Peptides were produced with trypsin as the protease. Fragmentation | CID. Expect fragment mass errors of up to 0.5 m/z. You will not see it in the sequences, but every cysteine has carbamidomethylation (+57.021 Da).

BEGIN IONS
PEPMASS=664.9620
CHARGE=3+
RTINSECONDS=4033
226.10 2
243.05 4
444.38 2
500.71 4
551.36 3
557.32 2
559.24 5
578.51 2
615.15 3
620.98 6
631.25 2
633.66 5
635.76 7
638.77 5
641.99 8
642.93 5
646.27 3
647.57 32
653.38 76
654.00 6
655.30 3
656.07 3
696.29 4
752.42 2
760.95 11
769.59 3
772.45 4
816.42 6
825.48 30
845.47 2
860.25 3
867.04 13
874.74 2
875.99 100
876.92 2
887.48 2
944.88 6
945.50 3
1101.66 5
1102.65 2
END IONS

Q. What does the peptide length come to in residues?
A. It contains 15 residues.

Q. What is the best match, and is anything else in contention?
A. NQTEEDYLICNYHQR[Label:13C(6)15N(4)], probability 99%

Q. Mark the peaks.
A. 243.05: b2 | 444.38: y6(2+) | 500.71: y7(2+) | 557.32: y8(2+) | 638.77: y9(2+) | 696.29: y10(2+) | 760.95: y11(2+) | 772.45: b12(2+) | 825.48: y12(2+) | 867.04: y13-18(2+) | 875.99: y13(2+) | 887.48: y6

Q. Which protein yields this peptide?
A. UDP-N-acetylmuramoylalanine--D-glutamate ligase (murD, A6QG83), residues 212 to 226.

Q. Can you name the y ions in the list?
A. y6, y7, y8, y9, y10, y11, y12 and y13.

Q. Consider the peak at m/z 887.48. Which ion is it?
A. m/z 887.48 is assigned as y6, that is, the last 6 residues (CNYHQR), charge 1+.